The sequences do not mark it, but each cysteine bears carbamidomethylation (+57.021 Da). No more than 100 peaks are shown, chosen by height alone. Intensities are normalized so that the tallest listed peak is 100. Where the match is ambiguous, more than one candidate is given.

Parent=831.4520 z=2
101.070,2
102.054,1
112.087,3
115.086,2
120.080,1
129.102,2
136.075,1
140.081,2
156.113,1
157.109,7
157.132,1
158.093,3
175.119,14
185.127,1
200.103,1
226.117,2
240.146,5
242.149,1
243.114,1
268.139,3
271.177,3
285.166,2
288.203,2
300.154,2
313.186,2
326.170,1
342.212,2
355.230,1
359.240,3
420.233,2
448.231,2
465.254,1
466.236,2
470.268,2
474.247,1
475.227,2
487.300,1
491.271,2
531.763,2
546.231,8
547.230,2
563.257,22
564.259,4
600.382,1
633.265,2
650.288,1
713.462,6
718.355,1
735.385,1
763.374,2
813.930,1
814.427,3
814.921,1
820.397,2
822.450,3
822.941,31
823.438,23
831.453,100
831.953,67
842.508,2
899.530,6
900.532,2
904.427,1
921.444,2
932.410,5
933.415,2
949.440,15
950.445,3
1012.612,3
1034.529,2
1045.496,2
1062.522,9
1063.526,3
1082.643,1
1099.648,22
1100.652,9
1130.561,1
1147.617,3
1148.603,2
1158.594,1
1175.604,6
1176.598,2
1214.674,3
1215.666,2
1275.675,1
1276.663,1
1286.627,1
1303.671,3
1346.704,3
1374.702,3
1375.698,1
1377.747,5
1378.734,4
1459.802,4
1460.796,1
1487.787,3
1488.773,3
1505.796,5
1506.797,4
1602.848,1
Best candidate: RQYDSIGELLQALR
Estimated confidence: 99%
Next best: nothing close
Modifications: none | Molecular formula: C72H120N22O23 | Theoretical neutral mass: 1660.8897 Da | Mass error: -0.1 ppm | Matched intensity: 90% | Backbone bonds with an ion: 13 of 13 | Precursor neutral mass: 1660.889 Da
Matched peaks: 831.453 = precursor 2+; 831.953 = precursor 2+ iso1; 822.941 = precursor-NH3 2+; 823.438 = precursor-NH3 2+ iso1; 1099.648 = y10; 563.257 = b4; 949.440 = b8; 175.119 = y1; 1100.652 = y10 iso1; 1062.522 = b9; 546.231 = b4-NH3; 157.109 = y1-H2O; 899.530 = y8; 713.462 = y6; 1175.604 = b10; 932.410 = b8-NH3; 1377.747 = y12; 1505.796 = y13; 564.259 = b4 iso1; 1506.797 = y13 iso1; 268.139 = b2-NH3; 1214.674 = y11; 1487.787 = b13; 271.177 = y2-NH3; 822.450 = precursor-H2O 2+; 1063.526 = b9 iso1; 1147.617 = a10; 950.445 = b8 iso1; 1346.704 = a12; 158.093 = y1-NH3; 1374.702 = b12; 112.087 = imm. R-NH3; 359.240 = y3; 1303.671 = b11; 1012.612 = y9; 531.763 = b9 2+; 1176.598 = b10 iso1; 1045.496 = b9-NH3; 547.230 = b4-NH3 iso1; 820.397 = b7; 313.186 = internal LQA; 763.374 = b6; 1034.529 = a9; 285.166 = b2; 300.154 = internal IGE; 420.233 = a3; 342.212 = y3-NH3; 288.203 = y2; 842.508 = y7; 933.415 = b8-NH3 iso1; 101.070 = imm. Q; 900.532 = y8 iso1; 921.444 = a8; 448.231 = b3; 470.268 = y4-NH3; 475.227 = b8 2+; 633.265 = b5-NH3; 136.075 = imm. Y; 1275.675 = a11; 242.149 = internal LQ; 1375.698 = b12 iso1; 487.300 = y4; 1286.627 = b11-NH3; 185.127 = internal AL; 600.382 = y5; 200.103 = internal QA; 650.288 = b5; 157.132 = internal AL-CO; 102.054 = imm. E; 735.385 = b13-H2O 2+

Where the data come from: The sample: run type: standard. Fragmentation by HCD. Sample: chemically synthesised peptides.